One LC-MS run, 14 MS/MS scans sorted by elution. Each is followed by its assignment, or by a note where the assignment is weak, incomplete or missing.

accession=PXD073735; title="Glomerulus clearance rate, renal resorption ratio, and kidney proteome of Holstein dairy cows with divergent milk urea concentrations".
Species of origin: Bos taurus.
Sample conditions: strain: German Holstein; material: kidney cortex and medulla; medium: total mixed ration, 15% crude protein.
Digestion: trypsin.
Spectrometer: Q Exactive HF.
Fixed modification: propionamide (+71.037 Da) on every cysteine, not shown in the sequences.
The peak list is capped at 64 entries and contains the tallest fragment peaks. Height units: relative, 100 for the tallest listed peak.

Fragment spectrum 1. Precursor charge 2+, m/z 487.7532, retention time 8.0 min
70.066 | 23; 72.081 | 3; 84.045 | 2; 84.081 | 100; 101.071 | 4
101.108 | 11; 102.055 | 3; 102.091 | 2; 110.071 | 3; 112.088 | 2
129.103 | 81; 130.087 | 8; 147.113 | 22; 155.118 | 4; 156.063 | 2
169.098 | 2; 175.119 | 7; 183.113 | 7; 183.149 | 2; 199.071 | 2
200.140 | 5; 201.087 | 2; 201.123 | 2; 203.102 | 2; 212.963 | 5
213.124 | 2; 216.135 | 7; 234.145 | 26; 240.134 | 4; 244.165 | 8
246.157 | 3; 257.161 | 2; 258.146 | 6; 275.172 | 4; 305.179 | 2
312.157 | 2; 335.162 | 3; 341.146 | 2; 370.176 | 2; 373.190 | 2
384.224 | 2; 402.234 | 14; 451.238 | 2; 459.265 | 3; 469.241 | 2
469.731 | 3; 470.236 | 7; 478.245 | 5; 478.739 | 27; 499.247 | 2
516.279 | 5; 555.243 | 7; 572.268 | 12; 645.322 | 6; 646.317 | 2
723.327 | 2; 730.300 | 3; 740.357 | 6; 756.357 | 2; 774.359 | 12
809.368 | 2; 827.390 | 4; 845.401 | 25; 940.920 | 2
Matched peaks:
| m/z | ion |
|---|---|
| 147.11 | y1 |
| 234.15 | y2 |
| 305.18 | y3 |
| 402.23 | y4 |
| 516.28 | y5 |
| 645.32 | y6 |
| 774.36 | y7 |
| 845.40 | y8 |
| 200.14 | b2 |
| 572.27 | b5 |
| 335.16 | b6^2 |
| 740.36 | b7 |
| 827.39 | b8 |
| 129.10 | y1-H2O |
| 130.09 | y1-NH3 |
| 216.14 | y2-H2O |
| 384.22 | y4-H2O |
| 499.25 | y5-NH3 |
| 756.36 | y7-H2O |
| 183.11 | b2-NH3 |
| 312.16 | b3-NH3 |
| 555.24 | b5-NH3 |
| 723.33 | b7-NH3 |
| 101.11 | a1 |
| 478.25 | precursor-H2O^2 |
| 478.74 | precursor-NH3^2 |
| 169.10 | internal-PA |
| 201.09 | internal-AE |
| 341.15 | internal-ENP |
| 70.07 | imm. P |
| 84.05 | imm. E-H2O |
| 84.08 | imm. K-NH3 |
| 102.06 | imm. E |
Best hit: KAEENPASK selected as M+1 - 99%
Protein match: Eukaryotic translation initiation factor 4B (EIF4B, F1MYS7)

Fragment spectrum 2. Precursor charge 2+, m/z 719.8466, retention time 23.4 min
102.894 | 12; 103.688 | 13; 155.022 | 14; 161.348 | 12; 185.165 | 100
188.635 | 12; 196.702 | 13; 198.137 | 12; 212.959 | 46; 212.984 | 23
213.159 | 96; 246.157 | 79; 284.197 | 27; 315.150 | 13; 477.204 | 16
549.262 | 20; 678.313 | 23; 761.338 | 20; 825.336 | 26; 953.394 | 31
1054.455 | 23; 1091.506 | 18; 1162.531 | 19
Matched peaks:
| m/z | ion |
|---|---|
| 246.16 | y2 |
| 549.26 | y5 |
| 678.31 | y6 |
| 825.34 | y7 |
| 953.39 | y8 |
| 477.20 | y8^2 |
| 1054.46 | y9 |
| 213.16 | b2 |
| 284.20 | b3 |
| 761.34 | y7-CH4SO |
| 1162.53 | y11-CH4SO |
| 185.17 | a2 |
Best hit: VLATTQM[+15.9949]Q[+0.9840]STDAR - 98%
Precursor error: +1.2 ppm

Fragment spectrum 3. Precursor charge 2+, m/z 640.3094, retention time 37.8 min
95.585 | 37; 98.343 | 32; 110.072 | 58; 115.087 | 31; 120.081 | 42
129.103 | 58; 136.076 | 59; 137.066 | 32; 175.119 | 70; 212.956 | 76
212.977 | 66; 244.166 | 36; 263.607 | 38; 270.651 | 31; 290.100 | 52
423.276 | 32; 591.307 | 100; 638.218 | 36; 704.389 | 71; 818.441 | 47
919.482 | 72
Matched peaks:
| m/z | ion |
|---|---|
| 175.12 | y1 |
| 591.31 | y5 |
| 704.39 | y6 |
| 818.44 | y7 |
| 919.48 | y8 |
| 290.10 | b3 |
Best hit: SSDATNIESSIR - 99%
Precursor error: -0.7 ppm

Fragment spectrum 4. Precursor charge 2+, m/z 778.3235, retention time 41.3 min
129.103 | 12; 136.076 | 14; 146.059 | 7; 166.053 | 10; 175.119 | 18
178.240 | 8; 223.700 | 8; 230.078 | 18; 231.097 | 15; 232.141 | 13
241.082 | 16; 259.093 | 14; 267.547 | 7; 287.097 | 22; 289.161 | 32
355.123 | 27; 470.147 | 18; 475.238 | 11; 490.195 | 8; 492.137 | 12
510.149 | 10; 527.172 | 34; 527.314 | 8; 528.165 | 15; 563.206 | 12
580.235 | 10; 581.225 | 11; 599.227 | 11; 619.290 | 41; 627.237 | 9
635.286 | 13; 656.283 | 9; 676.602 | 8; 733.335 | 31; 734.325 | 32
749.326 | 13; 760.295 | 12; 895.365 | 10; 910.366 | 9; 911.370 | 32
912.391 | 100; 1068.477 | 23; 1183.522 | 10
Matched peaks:
| m/z | ion |
|---|---|
| 175.12 | y1 |
| 232.14 | y2 |
| 289.16 | y3 |
| 635.29 | y6 |
| 749.33 | y7 |
| 912.39 | y8 |
| 1068.48 | y10 |
| 1183.52 | y11 |
| 259.09 | b2 |
| 895.37 | y8-NH3 |
| 241.08 | b2-H2O |
| 355.12 | b3-H2O |
| 470.15 | b4-H2O |
| 527.17 | b5-H2O |
| 528.17 | b5-NH3 |
| 627.24 | b6-NH3 |
| 231.10 | a2 |
| 230.08 | internal-ND |
| 287.10 | internal-NDG |
| 136.08 | imm. Y |
Best hit: EENDGVYNGSW[+15.9949]GGR - 35%

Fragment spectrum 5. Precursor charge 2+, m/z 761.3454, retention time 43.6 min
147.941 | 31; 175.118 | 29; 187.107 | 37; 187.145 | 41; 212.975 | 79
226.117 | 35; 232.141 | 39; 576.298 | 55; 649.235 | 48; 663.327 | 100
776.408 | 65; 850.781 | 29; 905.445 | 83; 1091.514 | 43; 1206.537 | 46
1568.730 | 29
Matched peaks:
| m/z | ion |
|---|---|
| 175.12 | y1 |
| 232.14 | y2 |
| 576.30 | y5 |
| 663.33 | y6 |
| 776.41 | y7 |
| 905.45 | y8 |
| 1091.51 | y10 |
| 1206.54 | y11 |
| 187.11 | b2 |
Best hit: VSEDGEELSGCLGR - 99%
Precursor error: -0.9 ppm
Protein match: N-acylglucosamine 2-epimerase (RENBP, Q2KIS1)

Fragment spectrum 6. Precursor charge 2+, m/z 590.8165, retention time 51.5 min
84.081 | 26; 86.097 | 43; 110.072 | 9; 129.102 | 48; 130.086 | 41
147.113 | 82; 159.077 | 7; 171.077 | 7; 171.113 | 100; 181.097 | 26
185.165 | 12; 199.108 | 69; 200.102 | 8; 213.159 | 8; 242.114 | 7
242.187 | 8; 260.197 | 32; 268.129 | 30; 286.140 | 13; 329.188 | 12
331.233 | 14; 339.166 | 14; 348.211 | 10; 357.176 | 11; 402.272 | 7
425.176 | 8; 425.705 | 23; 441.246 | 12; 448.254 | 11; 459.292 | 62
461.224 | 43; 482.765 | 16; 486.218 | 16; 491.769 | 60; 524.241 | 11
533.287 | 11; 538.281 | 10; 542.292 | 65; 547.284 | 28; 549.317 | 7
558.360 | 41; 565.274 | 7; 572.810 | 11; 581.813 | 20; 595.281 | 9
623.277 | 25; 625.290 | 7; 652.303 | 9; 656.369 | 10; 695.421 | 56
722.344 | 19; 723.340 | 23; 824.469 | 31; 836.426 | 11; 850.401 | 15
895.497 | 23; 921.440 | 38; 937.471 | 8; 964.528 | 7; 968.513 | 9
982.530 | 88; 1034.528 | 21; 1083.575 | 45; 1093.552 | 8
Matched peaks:
| m/z | ion |
|---|---|
| 147.11 | y1 |
| 260.20 | y2 |
| 331.23 | y3 |
| 402.27 | y4 |
| 459.29 | y5 |
| 558.36 | y6 |
| 695.42 | y7 |
| 348.21 | y7^2 |
| 824.47 | y8 |
| 895.50 | y9 |
| 448.25 | y9^2 |
| 982.53 | y10 |
| 491.77 | y10^2 |
| 1083.58 | y11 |
| 542.29 | y11^2 |
| 199.11 | b2 |
| 286.14 | b3 |
| 357.18 | b4 |
| 486.22 | b5 |
| 623.28 | b6 |
| 722.34 | b7 |
| 850.40 | b9 |
| 425.71 | b9^2 |
| 921.44 | b10 |
| 461.22 | b10^2 |
| 1034.53 | b11 |
| 129.10 | y1-H2O |
| 130.09 | y1-NH3 |
| 242.19 | y2-H2O |
| 964.53 | y10-H2O |
| 482.77 | y10-H2O^2 |
| 533.29 | y11-H2O^2 |
| 181.10 | b2-H2O |
| 268.13 | b3-H2O |
| 339.17 | b4-H2O |
| 171.11 | a2 |
| 595.28 | a6 |
| 581.81 | precursor-H2O^2 |
| 159.08 | internal-SA |
| 200.10 | internal-GAA |
| 425.18 | internal-SAEH |
| 84.08 | imm. K-NH3 |
| 86.10 | imm. L/I |
| 110.07 | imm. H |
Best hit: PTSAEHVGAALK - 99%
Precursor error: -5.4 ppm
Protein match: Mitochondrial peptide methionine sulfoxide reductase (MSRA, P54149)

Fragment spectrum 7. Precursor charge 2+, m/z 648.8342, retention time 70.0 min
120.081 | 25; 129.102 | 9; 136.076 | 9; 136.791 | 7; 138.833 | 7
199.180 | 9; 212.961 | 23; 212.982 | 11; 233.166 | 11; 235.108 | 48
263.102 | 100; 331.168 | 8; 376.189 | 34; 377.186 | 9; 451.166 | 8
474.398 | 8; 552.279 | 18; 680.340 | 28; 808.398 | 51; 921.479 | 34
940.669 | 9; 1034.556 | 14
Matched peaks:
| m/z | ion |
|---|---|
| 552.28 | y4 |
| 680.34 | y5 |
| 808.40 | y6 |
| 921.48 | y7 |
| 1034.56 | y8 |
| 263.10 | b2 |
| 376.19 | b3 |
| 235.11 | a2 |
| 120.08 | imm. F |
Best hit: DFLLQQTM[+31.9898]LR - 85%
Precursor error: -0.4 ppm

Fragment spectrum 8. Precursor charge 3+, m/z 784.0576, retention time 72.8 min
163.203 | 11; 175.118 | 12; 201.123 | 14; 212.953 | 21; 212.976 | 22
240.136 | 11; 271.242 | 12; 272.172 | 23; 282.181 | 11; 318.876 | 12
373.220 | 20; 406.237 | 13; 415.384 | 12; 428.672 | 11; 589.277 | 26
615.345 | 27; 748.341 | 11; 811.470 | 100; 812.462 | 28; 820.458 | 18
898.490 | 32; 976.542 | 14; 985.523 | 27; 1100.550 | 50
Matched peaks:
| m/z | ion |
|---|---|
| 175.12 | y1 |
| 272.17 | y2 |
| 373.22 | y3 |
| 615.35 | y5 |
| 811.47 | y7 |
| 406.24 | y7^2 |
| 898.49 | y8 |
| 985.52 | y9 |
| 1100.55 | y10 |
| 201.12 | internal-SL |
Best hit: SSEASLTSSVTSLDSSPVELTPR - 90%
Precursor error: -1.6 ppm
Protein match: 5'-AMP-activated protein kinase catalytic subunit alpha-1 (PRKAA1, A0AAA9T3X0)

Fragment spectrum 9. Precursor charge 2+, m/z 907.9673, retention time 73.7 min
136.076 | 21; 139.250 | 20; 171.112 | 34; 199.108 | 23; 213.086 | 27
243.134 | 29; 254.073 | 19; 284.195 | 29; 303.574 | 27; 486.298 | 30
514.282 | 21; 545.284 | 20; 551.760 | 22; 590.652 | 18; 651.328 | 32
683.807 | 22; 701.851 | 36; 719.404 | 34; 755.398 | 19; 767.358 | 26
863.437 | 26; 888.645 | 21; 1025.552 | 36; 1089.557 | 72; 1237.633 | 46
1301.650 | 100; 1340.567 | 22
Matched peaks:
| m/z | ion |
|---|---|
| 719.40 | y6 |
| 1089.56 | y10 |
| 545.28 | y10^2 |
| 1301.65 | y12 |
| 651.33 | y12^2 |
| 701.85 | y13^2 |
| 171.11 | b2 |
| 284.20 | b3 |
| 514.28 | b5 |
| 1237.63 | y12-CH4SO |
| 199.11 | internal-TP |
| 213.09 | internal-PD |
| 243.13 | internal-LE |
Best hit: GLLETPDPTGN[+0.9840]ALM[+15.9949]QLK - 80%

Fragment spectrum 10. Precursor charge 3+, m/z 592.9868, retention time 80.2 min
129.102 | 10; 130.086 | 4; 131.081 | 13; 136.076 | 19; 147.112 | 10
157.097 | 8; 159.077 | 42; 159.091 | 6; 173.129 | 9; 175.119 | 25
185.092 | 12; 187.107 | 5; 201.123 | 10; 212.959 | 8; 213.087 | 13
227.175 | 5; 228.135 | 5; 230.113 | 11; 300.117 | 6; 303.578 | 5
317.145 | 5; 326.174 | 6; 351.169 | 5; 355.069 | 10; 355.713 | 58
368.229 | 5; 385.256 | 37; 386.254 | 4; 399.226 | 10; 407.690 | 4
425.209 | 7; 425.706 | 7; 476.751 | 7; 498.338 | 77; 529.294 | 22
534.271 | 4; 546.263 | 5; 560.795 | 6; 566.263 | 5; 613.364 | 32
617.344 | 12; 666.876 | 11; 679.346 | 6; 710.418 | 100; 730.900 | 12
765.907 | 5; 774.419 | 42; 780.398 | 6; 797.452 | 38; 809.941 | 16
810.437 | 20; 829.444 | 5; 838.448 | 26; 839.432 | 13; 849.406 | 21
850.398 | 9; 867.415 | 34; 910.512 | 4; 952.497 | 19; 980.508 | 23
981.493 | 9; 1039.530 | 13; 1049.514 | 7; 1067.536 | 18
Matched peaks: no ion series assigned
Best hit: no confident match

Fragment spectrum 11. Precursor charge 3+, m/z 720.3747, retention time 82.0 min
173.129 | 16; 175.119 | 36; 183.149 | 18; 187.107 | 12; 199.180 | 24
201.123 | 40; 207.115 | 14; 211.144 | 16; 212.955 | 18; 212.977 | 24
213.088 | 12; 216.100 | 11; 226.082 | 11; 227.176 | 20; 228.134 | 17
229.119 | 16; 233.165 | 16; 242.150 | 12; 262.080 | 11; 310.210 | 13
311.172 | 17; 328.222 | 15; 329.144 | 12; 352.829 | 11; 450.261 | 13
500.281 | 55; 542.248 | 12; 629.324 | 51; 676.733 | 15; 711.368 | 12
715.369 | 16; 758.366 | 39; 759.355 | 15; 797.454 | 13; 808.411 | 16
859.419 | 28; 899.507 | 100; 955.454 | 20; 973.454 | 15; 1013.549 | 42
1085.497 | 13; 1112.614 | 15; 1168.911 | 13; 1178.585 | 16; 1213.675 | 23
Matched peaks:
| m/z | ion |
|---|---|
| 175.12 | y1 |
| 500.28 | y4 |
| 629.32 | y5 |
| 758.37 | y6 |
| 859.42 | y7 |
| 973.45 | y8 |
| 955.45 | y8-H2O |
| 542.25 | y9-H2O^2 |
| 797.45 | b7-H2O |
Best hit: YPLLLQSIEQNTEEPVER selected as M+1 - 90%
Protein match: Rho guanine nucleotide exchange factor 1 (ARHGEF1, A0AAA9TE39)

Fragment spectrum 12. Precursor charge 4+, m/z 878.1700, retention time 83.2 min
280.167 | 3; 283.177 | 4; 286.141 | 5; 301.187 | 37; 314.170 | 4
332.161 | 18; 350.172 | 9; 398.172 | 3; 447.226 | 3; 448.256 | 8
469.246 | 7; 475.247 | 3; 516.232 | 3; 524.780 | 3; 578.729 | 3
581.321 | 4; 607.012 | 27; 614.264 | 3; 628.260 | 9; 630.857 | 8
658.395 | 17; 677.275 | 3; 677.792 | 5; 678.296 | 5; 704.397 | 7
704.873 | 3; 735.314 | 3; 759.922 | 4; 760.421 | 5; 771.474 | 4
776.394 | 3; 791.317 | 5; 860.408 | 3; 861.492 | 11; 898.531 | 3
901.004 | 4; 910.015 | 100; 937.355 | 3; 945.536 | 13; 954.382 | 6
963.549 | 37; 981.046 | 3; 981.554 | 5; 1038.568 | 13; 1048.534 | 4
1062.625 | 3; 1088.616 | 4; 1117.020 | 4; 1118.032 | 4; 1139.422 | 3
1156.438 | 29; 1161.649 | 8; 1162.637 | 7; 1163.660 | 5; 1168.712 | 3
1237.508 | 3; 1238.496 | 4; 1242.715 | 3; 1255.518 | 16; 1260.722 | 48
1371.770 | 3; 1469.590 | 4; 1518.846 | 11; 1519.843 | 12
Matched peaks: no ion series assigned
Best hit: no confident match

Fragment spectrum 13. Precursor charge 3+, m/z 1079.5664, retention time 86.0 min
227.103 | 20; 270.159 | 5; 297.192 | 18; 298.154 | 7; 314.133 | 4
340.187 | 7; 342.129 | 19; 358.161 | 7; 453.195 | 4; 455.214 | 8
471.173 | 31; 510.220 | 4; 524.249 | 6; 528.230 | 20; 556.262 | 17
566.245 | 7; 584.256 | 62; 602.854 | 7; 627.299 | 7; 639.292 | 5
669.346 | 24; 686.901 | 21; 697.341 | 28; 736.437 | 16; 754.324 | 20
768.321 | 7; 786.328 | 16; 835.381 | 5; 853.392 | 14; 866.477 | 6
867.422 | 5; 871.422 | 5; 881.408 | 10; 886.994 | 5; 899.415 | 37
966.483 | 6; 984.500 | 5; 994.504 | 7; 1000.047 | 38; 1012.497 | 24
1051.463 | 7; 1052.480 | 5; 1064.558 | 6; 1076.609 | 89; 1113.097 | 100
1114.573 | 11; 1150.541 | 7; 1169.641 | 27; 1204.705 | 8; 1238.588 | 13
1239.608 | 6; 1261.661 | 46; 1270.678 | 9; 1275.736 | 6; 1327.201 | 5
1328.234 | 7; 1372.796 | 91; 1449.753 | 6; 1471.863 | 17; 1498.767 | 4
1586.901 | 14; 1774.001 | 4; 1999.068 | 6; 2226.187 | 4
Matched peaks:
| m/z | ion |
|---|---|
| 866.48 | y7 |
| 1076.61 | y9 |
| 1204.71 | y10 |
| 602.85 | y10^2 |
| 1275.74 | y11 |
| 1372.80 | y12 |
| 686.90 | y12^2 |
| 1471.86 | y13 |
| 736.44 | y13^2 |
| 1586.90 | y14 |
| 886.99 | y16^2 |
| 1999.07 | y18 |
| 1000.05 | y18^2 |
| 1064.56 | y19^2 |
| 1113.10 | y20^2 |
| 1169.64 | y21^2 |
| 1270.68 | y22^2 |
| 1327.20 | y23^2 |
| 340.19 | b3 |
| 455.21 | b4 |
| 584.26 | b5 |
| 697.34 | b6 |
| 899.42 | b7 |
| 1012.50 | b8 |
| 1238.59 | b10 |
| 1261.66 | y22-H2O^2 |
| 566.25 | b5-H2O |
| 881.41 | b7-H2O |
| 994.50 | b8-H2O |
| 556.26 | a5 |
| 669.35 | a6 |
| 871.42 | a7 |
| 984.50 | a8 |
| 227.10 | internal-PE |
| 297.19 | internal-PAK |
| 314.13 | internal-PES |
| 342.13 | internal-PED |
| 358.16 | internal-DEI |
| 453.20 | internal-PEPE |
| 471.17 | internal-PEDE |
| 528.23 | internal-PESVD |
| 627.30 | internal-PESVDV |
| 786.33 | internal-PEDEIW[+15.9949] |
Best hit: IPEDEIW[+15.9949]LPEPESVDVPAKPITTTFLQR - 90%
Precursor error: +3.7 ppm
Protein match: Amine oxidase [flavin-containing] B (MAOB, P56560)

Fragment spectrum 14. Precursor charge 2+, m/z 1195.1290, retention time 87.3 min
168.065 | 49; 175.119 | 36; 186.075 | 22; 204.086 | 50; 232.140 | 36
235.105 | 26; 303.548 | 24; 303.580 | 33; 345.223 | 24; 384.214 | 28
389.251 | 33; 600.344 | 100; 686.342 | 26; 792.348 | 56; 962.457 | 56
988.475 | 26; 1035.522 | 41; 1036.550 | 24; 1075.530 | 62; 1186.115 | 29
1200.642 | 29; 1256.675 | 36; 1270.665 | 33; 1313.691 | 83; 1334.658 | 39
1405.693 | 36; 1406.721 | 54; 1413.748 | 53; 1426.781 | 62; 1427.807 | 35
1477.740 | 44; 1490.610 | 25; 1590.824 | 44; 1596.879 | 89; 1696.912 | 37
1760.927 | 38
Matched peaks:
| m/z | ion |
|---|---|
| 175.12 | y1 |
| 389.25 | y3 |
| 1256.68 | y12 |
| 1313.69 | y13 |
| 1426.78 | y14 |
| 1596.88 | y16 |
| 792.35 | b7 |
| 962.46 | b9 |
| 1075.53 | b10 |
| 1186.12 | precursor-NH3^2 |
Best hit: GPEEEHLGILGPVISAEVGDTIR selected as M+1 - 90%
Protein match: ferroxidase (CP, A0A3Q1NJB1)